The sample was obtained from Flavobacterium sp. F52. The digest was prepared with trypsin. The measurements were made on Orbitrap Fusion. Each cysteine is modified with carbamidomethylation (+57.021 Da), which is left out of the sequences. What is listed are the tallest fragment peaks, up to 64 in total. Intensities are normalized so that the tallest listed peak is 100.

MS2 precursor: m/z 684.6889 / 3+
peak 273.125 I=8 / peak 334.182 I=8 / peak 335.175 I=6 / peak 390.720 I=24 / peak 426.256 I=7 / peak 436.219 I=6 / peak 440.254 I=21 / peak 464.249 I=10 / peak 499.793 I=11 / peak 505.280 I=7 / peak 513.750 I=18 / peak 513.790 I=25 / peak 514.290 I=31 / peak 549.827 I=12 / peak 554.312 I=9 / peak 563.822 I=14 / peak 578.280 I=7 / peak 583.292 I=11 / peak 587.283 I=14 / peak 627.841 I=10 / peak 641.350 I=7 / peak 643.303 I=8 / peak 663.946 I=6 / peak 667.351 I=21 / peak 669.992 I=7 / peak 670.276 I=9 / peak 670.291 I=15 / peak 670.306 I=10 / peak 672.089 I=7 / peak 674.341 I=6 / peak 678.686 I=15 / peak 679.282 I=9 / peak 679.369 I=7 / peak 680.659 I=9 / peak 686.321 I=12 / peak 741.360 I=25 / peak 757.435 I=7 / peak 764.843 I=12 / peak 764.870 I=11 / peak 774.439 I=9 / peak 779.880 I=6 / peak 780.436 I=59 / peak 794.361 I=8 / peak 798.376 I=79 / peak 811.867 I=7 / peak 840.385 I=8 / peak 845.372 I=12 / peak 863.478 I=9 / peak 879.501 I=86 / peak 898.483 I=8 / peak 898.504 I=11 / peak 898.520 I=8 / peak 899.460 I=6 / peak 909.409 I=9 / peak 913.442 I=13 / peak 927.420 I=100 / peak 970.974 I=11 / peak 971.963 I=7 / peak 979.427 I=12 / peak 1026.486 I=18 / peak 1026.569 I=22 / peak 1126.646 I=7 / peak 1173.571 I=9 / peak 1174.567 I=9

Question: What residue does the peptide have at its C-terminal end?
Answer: K, that is, lysine.

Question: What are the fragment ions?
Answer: [(334.182, "b7²⁺"), (335.175, "y3"), (390.720, "b8²⁺"), (436.219, "y4"), (440.254, "b9²⁺"), (505.280, "b10-NH3²⁺"), (513.750, "y10²⁺"), (513.790, "b10²⁺"), (514.290, "b10²⁺ isotope"), (554.312, "b11-H2O²⁺"), (578.280, "y11-H2O²⁺"), (583.292, "y5"), (587.283, "y11²⁺"), (627.841, "b12²⁺"), (667.351, "b7"), (678.686, "prec-H2O³⁺"), (741.360, "y7"), (780.436, "b8"), (798.376, "y8"), (879.501, "b9"), (909.409, "y9-H2O"), (927.420, "y9"), (1026.486, "y10"), (1026.569, "b10"), (1173.571, "y11"), (1174.567, "y11 isotope")]

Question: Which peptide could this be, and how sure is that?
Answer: KQQAGPGLVFVEGGTFTMGK, probability 0.99

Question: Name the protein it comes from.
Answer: Protein GldJ (NU08_1154, A0A444W400, Flavobacterium anhuiense), residues 55 to 74 (other genes whose proteins hold it: 1).

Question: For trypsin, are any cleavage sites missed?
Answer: The peptide has 1, after K1.

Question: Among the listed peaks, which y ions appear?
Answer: y3, y4, y5, y7, y8, y9, y10 and y11.

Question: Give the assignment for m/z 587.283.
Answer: What appears at m/z 587.283 is y11²⁺, namely the last 11 residues (FVEGGTFTMGK), charge 2+.